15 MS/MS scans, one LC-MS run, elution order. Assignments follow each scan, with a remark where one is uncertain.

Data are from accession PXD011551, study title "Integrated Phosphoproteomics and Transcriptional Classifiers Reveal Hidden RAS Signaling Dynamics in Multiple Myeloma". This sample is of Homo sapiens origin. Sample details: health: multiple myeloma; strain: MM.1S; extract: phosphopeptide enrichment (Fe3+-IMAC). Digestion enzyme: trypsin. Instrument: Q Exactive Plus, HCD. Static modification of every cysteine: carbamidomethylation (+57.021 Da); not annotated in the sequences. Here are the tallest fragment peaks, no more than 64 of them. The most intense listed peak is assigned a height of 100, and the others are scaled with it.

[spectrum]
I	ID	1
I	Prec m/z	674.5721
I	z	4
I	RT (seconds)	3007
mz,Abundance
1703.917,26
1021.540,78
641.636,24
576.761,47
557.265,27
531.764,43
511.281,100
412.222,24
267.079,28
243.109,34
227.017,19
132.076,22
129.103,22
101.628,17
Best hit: NQKPS[Phospho]QVN[Deamidated]GAPGSPTEPAGQKQHQK as its M+1 isotope (confidence 0.55)
Peak annotations:
129.103 y1-H2O
243.109 b2
412.222 y3
511.281 y9++
1021.540 y9

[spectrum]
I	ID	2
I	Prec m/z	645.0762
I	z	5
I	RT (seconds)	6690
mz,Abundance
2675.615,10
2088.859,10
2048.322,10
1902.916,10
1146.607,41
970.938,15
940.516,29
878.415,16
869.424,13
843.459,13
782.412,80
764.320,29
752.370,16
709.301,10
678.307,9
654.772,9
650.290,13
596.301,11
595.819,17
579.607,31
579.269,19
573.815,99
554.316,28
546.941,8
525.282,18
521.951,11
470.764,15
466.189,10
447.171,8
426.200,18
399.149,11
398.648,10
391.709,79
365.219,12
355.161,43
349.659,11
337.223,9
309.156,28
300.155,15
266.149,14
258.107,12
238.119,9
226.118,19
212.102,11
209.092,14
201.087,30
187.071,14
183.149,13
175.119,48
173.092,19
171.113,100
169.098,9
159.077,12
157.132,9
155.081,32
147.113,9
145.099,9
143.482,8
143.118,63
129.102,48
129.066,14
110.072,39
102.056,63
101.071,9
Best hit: VAEPGAEATSS[Phospho]TGEES[Phospho]GSEHPPAVPMHNKR as its M+2 isotope (confidence 0.15); VAEPGAEATS[Phospho]STGEES[Phospho]GSEHPPAVPMHNKR as its M+2 isotope (confidence 0.15); VAEPGAEATSS[Phospho]TGEESGS[Phospho]EHPPAVPMHNKR as its M+2 isotope (confidence 0.10); VAEPGAEATS[Phospho]STGEESGS[Phospho]EHPPAVPMHNKR as its M+2 isotope (confidence 0.10)
The site of the modification is ambiguous.
Peak annotations (top candidate):
101.071 int GA-CO
102.056 imm E
110.072 imm H
129.066 int GA
143.118 a2
145.099 int AT-CO
155.081 int PG
159.077 int TG
169.098 int PA
171.113 b2
173.092 int AT
175.119 y1
187.071 int GE
201.087 int AE
226.118 int PGA
258.107 int GAE
266.149 int PPA
300.155 b3
355.161 int AEPG
365.219 int PPAV
391.709 y6++
426.200 int PGAEA
525.282 y9++
554.316 y4
573.815 y10++
782.412 y6

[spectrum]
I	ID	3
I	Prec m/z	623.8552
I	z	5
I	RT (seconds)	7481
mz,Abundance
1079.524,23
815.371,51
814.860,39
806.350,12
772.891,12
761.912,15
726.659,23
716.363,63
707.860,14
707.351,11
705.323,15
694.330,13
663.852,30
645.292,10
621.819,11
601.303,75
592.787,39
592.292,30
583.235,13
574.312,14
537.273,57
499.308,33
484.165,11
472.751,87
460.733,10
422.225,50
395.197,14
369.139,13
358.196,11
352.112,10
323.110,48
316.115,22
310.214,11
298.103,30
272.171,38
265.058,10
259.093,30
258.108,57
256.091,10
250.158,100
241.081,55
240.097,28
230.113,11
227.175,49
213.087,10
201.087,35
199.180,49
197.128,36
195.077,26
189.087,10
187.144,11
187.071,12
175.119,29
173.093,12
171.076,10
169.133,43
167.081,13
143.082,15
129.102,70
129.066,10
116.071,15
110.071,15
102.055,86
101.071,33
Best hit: EDAEGVAAEEEQEGDS[Phospho]GEQETGATDARPR as its M+2 isotope (confidence 0.85)
Chemical formula: C118H186N37O60P
Calculated mass: 3112.2378 Da
Matched intensity: 57%
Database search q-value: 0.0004
Peak annotations:
101.071 imm Q
102.055 a1
129.066 int GA
143.082 int AA
173.093 int AT
175.119 y1
187.071 int DA
201.087 int AE
230.113 int TGA
240.097 int EQ-H2O
241.081 int EE-H2O
250.158 y4++
258.108 int EQ
259.093 int EE
272.171 y2
298.103 b3-H2O
316.115 b3
358.196 y6++
422.225 y8++
472.751 y9++
484.165 b5-H2O
499.308 y4
537.273 y10++
583.235 b6-H2O
592.292 y11-H2O++
592.787 y11-NH3++
601.303 y11++
694.330 y13++
814.860 y16-H3PO4++

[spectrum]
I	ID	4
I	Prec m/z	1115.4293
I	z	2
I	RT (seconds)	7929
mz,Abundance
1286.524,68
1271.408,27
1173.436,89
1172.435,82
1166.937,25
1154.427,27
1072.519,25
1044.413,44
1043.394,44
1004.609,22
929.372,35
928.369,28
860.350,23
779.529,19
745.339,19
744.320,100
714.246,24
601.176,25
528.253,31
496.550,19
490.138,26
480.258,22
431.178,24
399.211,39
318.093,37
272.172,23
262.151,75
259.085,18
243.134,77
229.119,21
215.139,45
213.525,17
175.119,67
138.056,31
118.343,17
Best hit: LEGDSDDLLEDS[Phospho]DSEEHSR as its M+2 isotope (confidence 0.85)
Chemical formula: C84H131N24O45P
Calculated mass: 2226.8438 Da
Matched intensity: 60%
Peak annotations:
175.119 y1
215.139 a2
229.119 int DL
243.134 b2
262.151 y2
318.093 int DSD
399.211 y3
431.178 int SDDL
528.253 y4
744.320 y6
928.369 y8-H3PO4
929.372 y8-H3PO4 iso1
1043.394 y9-H3PO4
1172.435 y10-H3PO4
1173.436 y10-H3PO4 iso1

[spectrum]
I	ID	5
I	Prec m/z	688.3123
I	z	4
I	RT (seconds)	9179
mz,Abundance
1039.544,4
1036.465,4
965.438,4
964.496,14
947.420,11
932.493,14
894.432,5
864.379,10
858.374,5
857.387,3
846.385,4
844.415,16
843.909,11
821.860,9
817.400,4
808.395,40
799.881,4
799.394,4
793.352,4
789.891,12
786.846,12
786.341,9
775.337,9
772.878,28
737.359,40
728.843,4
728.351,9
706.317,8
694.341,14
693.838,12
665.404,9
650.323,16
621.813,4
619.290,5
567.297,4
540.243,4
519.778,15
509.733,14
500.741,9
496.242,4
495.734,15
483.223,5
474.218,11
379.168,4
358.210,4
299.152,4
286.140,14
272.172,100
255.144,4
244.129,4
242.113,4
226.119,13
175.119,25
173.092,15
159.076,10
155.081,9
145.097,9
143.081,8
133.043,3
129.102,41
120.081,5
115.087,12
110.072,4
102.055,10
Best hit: KASATCSSATAAASSGLEEWTSRS[Phospho]PR as its M+1 isotope (confidence 0.90); KASATCSSATAAASSGLEEWTS[Phospho]RSPR as its M+1 isotope (confidence 0.05)
The site of the modification is ambiguous.
Chemical formula: C108H178N35O45PS
Calculated mass: 2748.2174 Da
Matched intensity: 72%
Peak annotations (top candidate):
102.055 imm E
115.087 int AA-CO
133.043 imm C(cam)
143.081 int AA
145.097 int AT-CO
155.081 int AT-H2O
159.076 int AS
173.092 int AT
175.119 y1
226.119 int ATA-H2O
244.129 int ATA
255.144 y2-NH3
272.172 y2
358.210 b4
474.218 b10-H2O++
483.223 b10++
509.733 b11-H2O++
619.290 b6
621.813 y10-H3PO4++
650.323 y11-H3PO4++
693.838 y12-H3PO4++
694.341 y12-H3PO4++ iso1
706.317 b7
737.359 y13-H3PO4++
772.878 y14-H3PO4++
775.337 b8-H2O
786.341 y13++
786.846 y13++ iso1
793.352 b8
808.395 y15-H3PO4++
821.860 y14++
843.909 y16-H3PO4++
844.415 y16-H3PO4++ iso1
846.385 b9-H2O
857.387 y15++
864.379 b9
894.432 y17-H3PO4++
947.420 b10-H2O
965.438 b10
1036.465 b11

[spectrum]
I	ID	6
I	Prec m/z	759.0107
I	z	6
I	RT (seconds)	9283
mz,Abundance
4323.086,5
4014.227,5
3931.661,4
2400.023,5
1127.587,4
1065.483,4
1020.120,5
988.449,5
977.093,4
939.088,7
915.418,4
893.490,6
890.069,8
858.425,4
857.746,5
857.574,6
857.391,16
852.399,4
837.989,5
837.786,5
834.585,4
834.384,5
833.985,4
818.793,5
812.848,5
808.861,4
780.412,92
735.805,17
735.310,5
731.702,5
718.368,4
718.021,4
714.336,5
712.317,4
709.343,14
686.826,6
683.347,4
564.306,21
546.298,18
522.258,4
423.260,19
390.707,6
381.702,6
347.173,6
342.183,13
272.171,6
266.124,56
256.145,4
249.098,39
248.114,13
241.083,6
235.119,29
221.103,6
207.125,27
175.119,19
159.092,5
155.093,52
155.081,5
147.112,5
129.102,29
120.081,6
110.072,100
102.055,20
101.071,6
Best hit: HQPWQS[Phospho]PERPLSRLS[Phospho]PERSSDSESNENEPHLPHGVSQR as its M+2 isotope (confidence 0.25); HQPWQS[Phospho]PERPLSRLSPERSSDS[Phospho]ESNENEPHLPHGVSQR as its M+2 isotope (confidence 0.05); HQPWQS[Phospho]PERPLS[Phospho]RLSPERSSDSESNENEPHLPHGVSQR as its M+2 isotope (confidence 0.05); HQPWQS[Phospho]PERPLSRLSPERSS[Phospho]DSESNENEPHLPHGVSQR as its M+2 isotope (confidence 0.05)
The site of the modification is ambiguous.
Peak annotations (top candidate):
101.071 imm Q
102.055 imm E
110.072 imm H
159.092 imm W
175.119 y1
207.125 int PH-CO
235.119 int PH
248.114 b2-H2O
249.098 b2-NH3
266.124 b2
342.183 y6++
381.702 y7-H2O++
390.707 y7++
546.298 y5
564.306 y10++
683.347 y6
780.412 y7
893.490 y8
915.418 y16++
1127.587 y10

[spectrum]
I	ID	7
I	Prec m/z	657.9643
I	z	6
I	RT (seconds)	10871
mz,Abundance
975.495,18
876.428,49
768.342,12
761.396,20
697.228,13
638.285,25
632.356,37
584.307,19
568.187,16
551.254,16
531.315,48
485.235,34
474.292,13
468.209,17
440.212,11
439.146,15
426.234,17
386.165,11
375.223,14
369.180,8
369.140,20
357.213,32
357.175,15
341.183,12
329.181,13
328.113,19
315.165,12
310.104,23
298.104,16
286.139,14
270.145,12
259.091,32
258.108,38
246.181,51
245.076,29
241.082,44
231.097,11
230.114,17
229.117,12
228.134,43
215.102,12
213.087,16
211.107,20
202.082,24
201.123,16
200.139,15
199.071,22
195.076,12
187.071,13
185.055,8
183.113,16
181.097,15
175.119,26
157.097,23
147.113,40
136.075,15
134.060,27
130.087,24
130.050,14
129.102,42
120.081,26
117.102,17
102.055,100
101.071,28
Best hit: VQGEAVSNIQENTQT[Phospho]PTVQEESEEEEVDETGVEVK as its M+2 isotope (confidence 0.45); VQGEAVSNIQENT[Phospho]QTPTVQEESEEEEVDETGVEVK as its M+2 isotope (confidence 0.10); VQGEAVSNIQENTQTPTVQEES[Phospho]EEEEVDETGVEVK as its M+2 isotope (confidence 0.10); VQGEAVS[Phospho]NIQENTQTPTVQEESEEEEVDETGVEVK as its M+2 isotope (confidence 0.10)
The site of the modification is ambiguous.
Peak annotations (top candidate):
101.071 imm Q
102.055 imm E
129.102 y1-H2O
130.087 y1-NH3
147.113 y1
200.139 a2
211.107 b2-NH3
228.134 b2
246.181 y2
258.108 int GEA
286.139 int GVE
315.165 int SNI
329.181 int TVQ
357.175 int VQE
357.213 y3-H2O
375.223 y3
386.165 int QGEA
426.234 int PTVQ
468.209 b5-NH3
474.292 y4
485.235 b5
531.315 y5
584.307 b6
632.356 y6
761.396 y7
768.342 b8-NH3
876.428 y8
975.495 y9

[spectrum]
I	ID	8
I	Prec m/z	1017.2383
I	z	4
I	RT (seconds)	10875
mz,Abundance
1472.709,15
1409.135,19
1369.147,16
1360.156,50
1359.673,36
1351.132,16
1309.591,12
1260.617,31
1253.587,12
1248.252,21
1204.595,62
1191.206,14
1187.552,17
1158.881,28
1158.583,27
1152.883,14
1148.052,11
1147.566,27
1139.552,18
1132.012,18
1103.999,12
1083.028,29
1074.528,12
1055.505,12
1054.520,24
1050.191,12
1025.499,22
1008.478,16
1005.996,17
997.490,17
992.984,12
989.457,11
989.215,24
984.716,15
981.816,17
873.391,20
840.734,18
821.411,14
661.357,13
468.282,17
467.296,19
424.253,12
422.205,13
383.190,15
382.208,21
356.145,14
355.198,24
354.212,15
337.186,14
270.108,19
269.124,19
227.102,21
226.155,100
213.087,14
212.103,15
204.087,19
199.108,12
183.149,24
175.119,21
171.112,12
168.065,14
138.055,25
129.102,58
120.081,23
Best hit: LPNGLGGPNGFPKPTPEEGPPELNRQS[Phospho]PNSSSAAASVASR as its M+1 isotope (confidence 0.45)
Peak annotations:
120.081 imm F
175.119 y1
183.149 a2
212.103 int GGP
269.124 int PNG
354.212 a4
356.145 int PEE
382.208 b4
424.253 int PKPT
661.357 y7
873.391 y25+++
1005.996 y20-H3PO4++
1054.520 y21-H3PO4++
1083.028 b22-H2O++
1132.012 y22++
1147.566 y23-H3PO4++
1152.883 y33+++
1187.552 y13-NH3
1204.595 y13
1260.617 y25-H3PO4++
1309.591 y25++
1351.132 y26-H2O++
1359.673 y27-H3PO4++
1472.709 y28++

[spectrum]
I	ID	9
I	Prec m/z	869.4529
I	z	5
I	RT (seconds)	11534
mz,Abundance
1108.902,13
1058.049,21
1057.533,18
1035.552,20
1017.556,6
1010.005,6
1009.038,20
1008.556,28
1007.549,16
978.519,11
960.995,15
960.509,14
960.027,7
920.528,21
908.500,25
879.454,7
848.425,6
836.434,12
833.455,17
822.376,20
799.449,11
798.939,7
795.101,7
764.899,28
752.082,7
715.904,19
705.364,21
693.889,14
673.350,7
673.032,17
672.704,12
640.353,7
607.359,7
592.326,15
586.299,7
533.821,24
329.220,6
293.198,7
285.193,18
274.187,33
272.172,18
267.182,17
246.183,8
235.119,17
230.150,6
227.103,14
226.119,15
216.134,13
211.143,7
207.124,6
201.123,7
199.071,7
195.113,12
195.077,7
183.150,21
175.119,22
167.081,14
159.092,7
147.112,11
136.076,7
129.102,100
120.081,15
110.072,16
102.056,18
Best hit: KTVPLFPHPPVPSLSTSESKPPPQPS[Phospho]PPTS[Phospho]PVRTPLEVR as its M+2 isotope (confidence 0.35); KTVPLFPHPPVPSLSTSES[Phospho]KPPPQPSPPTS[Phospho]PVRTPLEVR as its M+2 isotope (confidence 0.10); KTVPLFPHPPVPSLSTS[Phospho]ESKPPPQPSPPTS[Phospho]PVRTPLEVR as its M+2 isotope (confidence 0.10); KTVPLFPHPPVPS[Phospho]LSTSESKPPPQPSPPTS[Phospho]PVRTPLEVR as its M+2 isotope (confidence 0.05)
The site of the modification is ambiguous.
Peak annotations (top candidate):
102.056 imm E
110.072 imm H
120.081 imm F
175.119 y1
230.150 b2
274.187 y2
329.220 b3
533.821 y9++
592.326 int PLFPH
607.359 b11++
715.904 y13-H3PO4++
764.899 y13++
920.528 b8
1057.533 y19-H3PO4++

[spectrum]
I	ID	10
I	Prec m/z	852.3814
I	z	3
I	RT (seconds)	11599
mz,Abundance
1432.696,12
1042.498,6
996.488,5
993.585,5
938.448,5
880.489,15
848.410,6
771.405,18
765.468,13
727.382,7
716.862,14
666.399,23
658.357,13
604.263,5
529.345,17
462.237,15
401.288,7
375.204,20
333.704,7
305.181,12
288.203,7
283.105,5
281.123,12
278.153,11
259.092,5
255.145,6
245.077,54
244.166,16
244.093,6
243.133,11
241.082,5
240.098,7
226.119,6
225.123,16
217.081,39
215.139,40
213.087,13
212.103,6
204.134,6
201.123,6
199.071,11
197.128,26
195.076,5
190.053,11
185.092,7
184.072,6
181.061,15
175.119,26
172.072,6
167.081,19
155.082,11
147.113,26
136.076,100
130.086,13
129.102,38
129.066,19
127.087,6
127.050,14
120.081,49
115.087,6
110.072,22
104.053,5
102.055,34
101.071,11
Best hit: EIENGNS[Phospho]FDSSGDELDVHQLLR as its M+1 isotope (confidence 0.30); EIENGNSFDS[Phospho]SGDELDVHQLLR as its M+1 isotope (confidence 0.30); EIENGNSFDSS[Phospho]GDELDVHQLLR as its M+1 isotope (confidence 0.25)
The site of the modification is ambiguous.
Peak annotations (top candidate):
101.071 imm Q
102.055 a1
110.072 imm H
120.081 imm F
175.119 y1
215.139 a2
225.123 b2-H2O
243.133 b2
288.203 y2
333.704 y5++
401.288 y3
529.345 y4
666.399 y5
765.468 y6
880.489 y7
993.585 y8

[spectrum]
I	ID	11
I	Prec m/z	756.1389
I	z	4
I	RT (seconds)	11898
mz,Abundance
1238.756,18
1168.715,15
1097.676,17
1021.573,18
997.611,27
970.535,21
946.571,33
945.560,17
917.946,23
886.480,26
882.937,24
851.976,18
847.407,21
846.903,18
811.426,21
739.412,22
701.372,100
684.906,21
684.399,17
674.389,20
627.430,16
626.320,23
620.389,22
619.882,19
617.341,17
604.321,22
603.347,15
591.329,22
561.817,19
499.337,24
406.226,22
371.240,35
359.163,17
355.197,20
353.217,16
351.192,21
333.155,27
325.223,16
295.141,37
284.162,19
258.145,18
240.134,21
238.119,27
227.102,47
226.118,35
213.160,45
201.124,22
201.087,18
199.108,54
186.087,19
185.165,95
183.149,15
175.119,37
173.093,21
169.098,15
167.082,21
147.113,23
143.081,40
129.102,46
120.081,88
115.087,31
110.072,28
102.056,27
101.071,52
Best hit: AAESLTAIPEPAS[Phospho]PQLLETPIHASQIQK as its M+1 isotope (confidence 0.85)
Chemical formula: C130H215N34O46P
Calculated mass: 3019.5267 Da
Matched intensity: 28%
Peak annotations:
101.071 imm Q
102.056 imm E
110.072 imm H
115.087 a2
129.102 y1-H2O
143.081 b2
147.113 y1
258.145 y2-NH3
359.163 b4
406.226 y7++
561.817 y10++
603.347 y5
617.341 y11-H2O++
626.320 b7-H2O
674.389 y6
739.412 y13++
851.976 y15++
886.480 y16-H3PO4++
970.535 y18-H3PO4++
1021.573 y9

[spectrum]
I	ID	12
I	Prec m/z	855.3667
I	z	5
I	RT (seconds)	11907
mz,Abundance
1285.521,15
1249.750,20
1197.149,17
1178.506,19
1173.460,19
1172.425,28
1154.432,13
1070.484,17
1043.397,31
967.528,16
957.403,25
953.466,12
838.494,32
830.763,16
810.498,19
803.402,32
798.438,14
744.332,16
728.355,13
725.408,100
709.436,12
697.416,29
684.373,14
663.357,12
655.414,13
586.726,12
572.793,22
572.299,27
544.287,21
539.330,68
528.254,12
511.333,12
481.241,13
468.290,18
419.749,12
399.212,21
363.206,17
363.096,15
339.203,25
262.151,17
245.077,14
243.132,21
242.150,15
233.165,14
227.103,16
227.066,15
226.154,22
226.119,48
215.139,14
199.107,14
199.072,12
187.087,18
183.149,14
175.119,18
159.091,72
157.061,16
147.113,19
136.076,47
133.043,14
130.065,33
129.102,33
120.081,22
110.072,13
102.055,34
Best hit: RPTLAWLEDSSSCSDIPKLEGDSDDLLEDS[Phospho]DSEEHSR as its M+2 isotope (confidence 0.85)
Chemical formula: C172H269N48O75PS
Calculated mass: 4269.8169 Da
Matched intensity: 45%
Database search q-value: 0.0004
Peak annotations:
102.055 imm E
110.072 imm H
133.043 imm C(cam)
159.091 imm W
175.119 y1
262.151 y2
363.096 int CSD
363.206 b6++
399.212 y3
419.749 b7++
468.290 b4
511.333 a5
528.254 y4
539.330 b5
586.726 y10-H3PO4++
697.416 a6
725.408 b6
744.332 y6
810.498 a7
838.494 b7
967.528 b8
1043.397 y9-H3PO4
1172.425 y10-H3PO4
1285.521 y11-H3PO4

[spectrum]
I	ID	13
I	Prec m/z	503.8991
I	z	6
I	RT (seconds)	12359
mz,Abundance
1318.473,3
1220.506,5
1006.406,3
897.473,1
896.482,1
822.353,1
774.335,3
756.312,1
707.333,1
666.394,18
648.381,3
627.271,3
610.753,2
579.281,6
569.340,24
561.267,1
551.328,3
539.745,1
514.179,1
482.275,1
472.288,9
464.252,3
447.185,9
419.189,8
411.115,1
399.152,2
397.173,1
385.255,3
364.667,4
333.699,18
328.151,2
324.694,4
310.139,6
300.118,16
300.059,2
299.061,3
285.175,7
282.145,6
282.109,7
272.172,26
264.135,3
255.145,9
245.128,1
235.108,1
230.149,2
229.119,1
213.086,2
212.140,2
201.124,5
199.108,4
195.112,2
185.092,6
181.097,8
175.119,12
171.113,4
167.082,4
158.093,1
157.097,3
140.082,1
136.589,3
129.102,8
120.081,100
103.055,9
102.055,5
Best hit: KTSFDQDS[Phospho]DVDIFPSDFPTEPPSLPR as its M+1 isotope (confidence 0.98)
Chemical formula: C131H194N31O49P
Calculated mass: 3016.3379 Da
Matched intensity: 87%
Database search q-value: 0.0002
Peak annotations:
102.055 imm E
120.081 imm F
136.589 y2++
157.097 int PS-CO
158.093 y1-NH3
167.082 int PS-H2O
171.113 int PT-CO
175.119 y1
181.097 int PT-H2O
185.092 int PS
195.112 int PP
199.108 int PT
201.124 int SL
212.140 b2-H2O
229.119 int DI
230.149 b2
235.108 int SF
245.128 int FP
255.145 y2-NH3
264.135 int PPS-H2O
272.172 y2
282.109 int PSD-H2O
282.145 int PPS
285.175 y5++
300.118 int PSD
310.139 int PTE-H2O
324.694 y6-H2O++
328.151 int PTE
333.699 y6++
385.255 y3
447.185 int FPSD
464.252 b4
472.288 y4
551.328 y5-H2O
561.267 b5-H2O
569.340 y5
579.281 b5
610.753 b11-H3PO4++
648.381 y6-H2O
666.394 y6
707.333 b6
822.353 b7
896.482 y8
1006.406 b9-H3PO4
1220.506 b11-H3PO4
1318.473 b11

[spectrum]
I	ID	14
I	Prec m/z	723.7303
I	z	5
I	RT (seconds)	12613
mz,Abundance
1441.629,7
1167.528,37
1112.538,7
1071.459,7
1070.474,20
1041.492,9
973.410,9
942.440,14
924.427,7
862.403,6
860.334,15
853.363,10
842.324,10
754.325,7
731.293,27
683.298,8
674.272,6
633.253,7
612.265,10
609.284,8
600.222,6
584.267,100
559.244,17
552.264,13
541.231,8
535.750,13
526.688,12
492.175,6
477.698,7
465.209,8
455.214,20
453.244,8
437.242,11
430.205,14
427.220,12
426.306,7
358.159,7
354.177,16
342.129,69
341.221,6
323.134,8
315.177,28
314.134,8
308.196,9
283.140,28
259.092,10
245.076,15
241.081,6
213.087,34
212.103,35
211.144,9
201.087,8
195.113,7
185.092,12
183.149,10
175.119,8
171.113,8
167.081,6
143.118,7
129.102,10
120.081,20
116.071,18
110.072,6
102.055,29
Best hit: LGLGIDEDEVAAEEPNAAVPDEIPPLEGDEDAS[Phospho]R as its M+2 isotope (confidence 0.90)
Chemical formula: C149H235N38O64P
Calculated mass: 3611.6040 Da
Matched intensity: 62%
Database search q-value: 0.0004
Peak annotations:
102.055 imm E
143.118 a2
171.113 b2
175.119 y1
283.140 int PNA
308.196 int IPP
315.177 y3-H3PO4
341.221 b4
342.129 int PDE
354.177 int PNAA
358.159 int IDE
430.205 y4-H3PO4
453.244 int PNAAV
455.214 int PDEI
535.750 y10-H3PO4++
552.264 int PDEIP
559.244 y5-H3PO4
584.267 y11-H3PO4++
609.284 int PPLEGD
633.253 y11++
674.272 y6-H3PO4
731.293 y7-H3PO4
754.325 y13++
860.334 y8-H3PO4
924.427 b9-H2O
942.440 b9
973.410 y9-H3PO4
1041.492 b10
1070.474 y10-H3PO4
1112.538 b11
1167.528 y11-H3PO4

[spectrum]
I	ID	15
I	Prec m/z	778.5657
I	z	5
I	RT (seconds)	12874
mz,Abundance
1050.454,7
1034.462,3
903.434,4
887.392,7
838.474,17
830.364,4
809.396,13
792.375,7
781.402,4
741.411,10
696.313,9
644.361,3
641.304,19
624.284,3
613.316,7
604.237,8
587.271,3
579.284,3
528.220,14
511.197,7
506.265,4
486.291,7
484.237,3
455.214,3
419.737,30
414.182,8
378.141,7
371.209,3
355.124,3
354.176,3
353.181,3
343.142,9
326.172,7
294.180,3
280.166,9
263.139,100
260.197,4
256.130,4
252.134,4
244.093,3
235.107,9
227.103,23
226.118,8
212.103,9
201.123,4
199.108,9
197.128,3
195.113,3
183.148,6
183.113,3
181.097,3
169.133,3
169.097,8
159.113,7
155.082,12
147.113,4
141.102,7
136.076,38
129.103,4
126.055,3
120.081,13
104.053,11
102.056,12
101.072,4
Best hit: DFQTLENWMLQTLNEEPVT[Phospho]PEPEVEPPSAPELK as its M+1 isotope (confidence 0.45); DFQTLENWMLQT[Phospho]LNEEPVTPEPEVEPPSAPELK as its M+1 isotope (confidence 0.10); DFQT[Phospho]LENWMLQTLNEEPVTPEPEVEPPSAPELK as its M+1 isotope (confidence 0.05)
The site of the modification is ambiguous.
Peak annotations (top candidate):
101.072 imm Q
102.056 imm E
104.053 imm M
120.081 imm F
129.103 y1-H2O
147.113 y1
235.107 a2
256.130 int PSA
260.197 y2
326.172 int EPV
353.181 int PPSA
371.209 y7++
378.141 int PVT[Phospho]
419.737 y8++
455.214 int EEPV
486.291 y4
604.237 int PVT[Phospho]PE
644.361 y6
741.411 y7
830.364 b7-H2O
838.474 y8
1034.462 b8